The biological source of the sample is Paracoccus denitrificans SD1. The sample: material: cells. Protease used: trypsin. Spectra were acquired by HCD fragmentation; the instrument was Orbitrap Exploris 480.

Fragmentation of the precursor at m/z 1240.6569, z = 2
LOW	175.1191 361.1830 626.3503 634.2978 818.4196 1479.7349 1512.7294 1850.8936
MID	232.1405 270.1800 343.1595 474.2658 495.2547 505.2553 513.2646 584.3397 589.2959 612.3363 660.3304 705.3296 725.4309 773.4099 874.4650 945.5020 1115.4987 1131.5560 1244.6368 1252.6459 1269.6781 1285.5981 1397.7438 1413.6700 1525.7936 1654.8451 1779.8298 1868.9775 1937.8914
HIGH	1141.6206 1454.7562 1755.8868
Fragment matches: 175.1191 is y1, 232.1405 is y2, 361.1830 is y3, 474.2658 is y4, 589.2959 is y5, 660.3304 is y6, 773.4099 is y7, 874.4650 is y8, 945.5020 is y9, 1141.6206 is y11, 1269.6781 is y12, 1397.7438 is y13, 1454.7562 is y14, 1525.7936 is y15, 1654.8451 is y16, 1755.8868 is y17, 1868.9775 is y18, 270.1800 is b3, 513.2646 is b6, 612.3363 is b7, 725.4309 is b8, 1252.6459 is y12-NH3, 495.2547 is b6-H2O, 584.3397 is a7, 343.1595 is internal VAGD
Best candidate: GLVAGDVITEAGQQPVATLADLEGR (prob. 99%)
Modified residues: none
Precursor mass error: +3.0 ppm
Share of listed intensity explained: 77%
Bond coverage: 19 of 24
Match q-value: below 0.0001
Protein: Probable periplasmic serine endoprotease DegP-like (Pden_1382, A1B1T9)
Protein's organism: Paracoccus denitrificans
Stretches of unproven order: G1-V3, A4-D6, P15-V16